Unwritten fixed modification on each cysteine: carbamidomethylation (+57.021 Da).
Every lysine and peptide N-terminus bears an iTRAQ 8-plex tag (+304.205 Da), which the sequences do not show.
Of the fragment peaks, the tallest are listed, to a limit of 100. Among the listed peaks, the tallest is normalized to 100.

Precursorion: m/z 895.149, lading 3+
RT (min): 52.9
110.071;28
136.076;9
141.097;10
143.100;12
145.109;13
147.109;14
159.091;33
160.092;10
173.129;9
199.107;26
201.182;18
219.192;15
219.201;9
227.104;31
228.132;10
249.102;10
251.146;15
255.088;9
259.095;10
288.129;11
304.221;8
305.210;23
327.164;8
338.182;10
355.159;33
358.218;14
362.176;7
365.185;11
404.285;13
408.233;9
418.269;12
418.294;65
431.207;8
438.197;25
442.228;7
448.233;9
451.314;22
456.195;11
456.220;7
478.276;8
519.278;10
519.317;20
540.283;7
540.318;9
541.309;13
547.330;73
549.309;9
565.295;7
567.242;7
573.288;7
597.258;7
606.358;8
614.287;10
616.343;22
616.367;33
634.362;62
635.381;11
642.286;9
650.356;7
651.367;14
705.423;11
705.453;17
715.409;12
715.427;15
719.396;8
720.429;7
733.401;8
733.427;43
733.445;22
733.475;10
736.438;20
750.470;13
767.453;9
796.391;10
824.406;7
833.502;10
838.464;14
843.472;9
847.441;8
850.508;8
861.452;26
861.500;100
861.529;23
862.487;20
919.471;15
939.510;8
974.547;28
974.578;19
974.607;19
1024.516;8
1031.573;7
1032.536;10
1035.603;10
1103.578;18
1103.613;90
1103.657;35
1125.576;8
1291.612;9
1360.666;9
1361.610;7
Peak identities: 110.071 (H immonium), 159.091 (W immonium), 305.210 (cleaved tag), 338.182 (int(HLS)), 355.159 (int(PEQ)), 418.294 (b1), 478.276 (int(VQHL)), 540.318 (y5), 547.330 (b2), 616.367 (b3-H2O), 634.362 (b3), 642.286 (int(PEQTW)), 650.356 (y6-H2O), 715.427 (b4-H2O), 733.445 (b4), 767.453 (y7), 833.502 (a5), 838.464 (y8), 843.472 (b5-H2O), 861.500 (b5), 939.510 (y9), 974.578 (b6), 1103.613 (b7), 1125.576 (y10)
Proposed peptide: IESVQLEPEQTWTAVQHLSIA - 99%
Mods: only the fixed ones
Calculated mass: 2682.4172 Da
Intensity explained: 41%
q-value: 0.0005
Source protein: glucose-6-phosphate 1-epimerase (Ahy_Scaffold1g106747, A0A444WRX1)
Residues: 293-313
Organism: Arachis hypogaea
Observed mass: 2682.425 Da
Residues whose order the peaks leave open: P8-T11, V15-Q16, H17-A21

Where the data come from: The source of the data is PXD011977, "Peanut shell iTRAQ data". Organism: Arachis hypogaea. Sample details: run type: fraction series; material: shell; extract: high-pH reversed-phase peptide fraction; itraq channels: mixed treatment conditions. The digest was prepared with trypsin. The instrument in this experiment was TripleTOF 5600.